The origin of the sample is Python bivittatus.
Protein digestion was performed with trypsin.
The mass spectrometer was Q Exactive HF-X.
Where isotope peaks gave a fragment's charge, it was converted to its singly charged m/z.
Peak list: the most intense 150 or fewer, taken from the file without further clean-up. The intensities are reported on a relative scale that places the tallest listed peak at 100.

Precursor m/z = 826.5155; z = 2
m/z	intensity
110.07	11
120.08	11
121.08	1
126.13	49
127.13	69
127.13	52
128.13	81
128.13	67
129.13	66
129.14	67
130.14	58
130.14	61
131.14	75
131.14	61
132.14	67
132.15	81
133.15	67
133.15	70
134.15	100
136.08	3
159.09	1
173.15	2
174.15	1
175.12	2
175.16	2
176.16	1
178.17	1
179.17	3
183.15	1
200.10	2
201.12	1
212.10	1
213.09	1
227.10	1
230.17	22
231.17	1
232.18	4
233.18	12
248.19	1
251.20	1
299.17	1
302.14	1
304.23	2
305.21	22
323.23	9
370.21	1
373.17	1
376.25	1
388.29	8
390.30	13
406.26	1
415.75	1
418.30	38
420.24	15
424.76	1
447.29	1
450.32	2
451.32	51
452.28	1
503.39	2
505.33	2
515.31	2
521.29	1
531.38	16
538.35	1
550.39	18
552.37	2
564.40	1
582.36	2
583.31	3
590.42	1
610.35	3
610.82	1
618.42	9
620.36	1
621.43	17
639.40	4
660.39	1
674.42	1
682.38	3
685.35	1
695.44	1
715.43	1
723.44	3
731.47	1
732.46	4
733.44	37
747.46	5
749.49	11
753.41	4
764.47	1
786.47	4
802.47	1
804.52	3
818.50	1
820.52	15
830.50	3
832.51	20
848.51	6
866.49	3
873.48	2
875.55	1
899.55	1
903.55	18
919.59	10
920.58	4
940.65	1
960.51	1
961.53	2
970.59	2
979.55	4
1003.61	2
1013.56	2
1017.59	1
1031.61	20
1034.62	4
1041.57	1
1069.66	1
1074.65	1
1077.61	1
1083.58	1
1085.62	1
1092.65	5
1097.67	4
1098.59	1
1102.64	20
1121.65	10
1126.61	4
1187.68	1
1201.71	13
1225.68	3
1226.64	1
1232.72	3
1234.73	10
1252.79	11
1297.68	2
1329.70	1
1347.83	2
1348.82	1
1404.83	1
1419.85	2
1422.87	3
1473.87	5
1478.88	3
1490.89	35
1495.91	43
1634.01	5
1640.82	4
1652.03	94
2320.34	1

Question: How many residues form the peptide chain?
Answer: It has 10 residues.

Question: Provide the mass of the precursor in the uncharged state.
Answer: M = (m/z − 1.00728) × 2 = 1651.016 Da.

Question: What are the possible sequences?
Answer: [+304.2071]-LLSDVAQAVK[+304.2071]
Confidence: high, 99%
Lower-ranked matches: none

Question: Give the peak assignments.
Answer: reporter 126.13, reporter 127.13, reporter 127.13, reporter 128.13, reporter 128.13, reporter 129.13, reporter 129.14, reporter 130.14, reporter 130.14, reporter 131.14, reporter 131.14, reporter 132.14, reporter 132.15, reporter 133.15, reporter 133.15, reporter 134.15, internal AQ 200.10, internal LS 201.12, internal VAQ 299.17, internal SDV 302.14, intact tag 305.21, internal VAQA 370.21, internal SDVA 373.17, a1 390.30, b1 418.30, y1 451.32, a2 503.39, b2 531.38, y2 550.39, a3 590.42, b3 618.42, y3 621.43, b4-18 715.43, y4-18 731.47, y4-17 732.46, b4 733.44, y4 749.49, a5 804.52, y5 820.52, b5 832.51, a6 875.55, b6 903.55, y6 919.59, a7 1003.61, y7-17 1017.59, b7 1031.61, y7 1034.62, a8 1074.65, b8-17 1085.62, b8 1102.64, y8 1121.65, b9 1201.71, y9 1234.73, prec 1652.03

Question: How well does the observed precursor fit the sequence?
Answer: Theory gives m/z 826.5156; the error is then -0.1 ppm.

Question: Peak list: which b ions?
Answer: b1, b2, b3, b4, b5, b6, b7, b8 and b9.

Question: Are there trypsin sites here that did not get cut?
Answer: The peptide contains none.

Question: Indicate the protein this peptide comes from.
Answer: Protein disulfide-isomerase A5 (PDIA5, A0A9F2PL14), residues 76 to 85.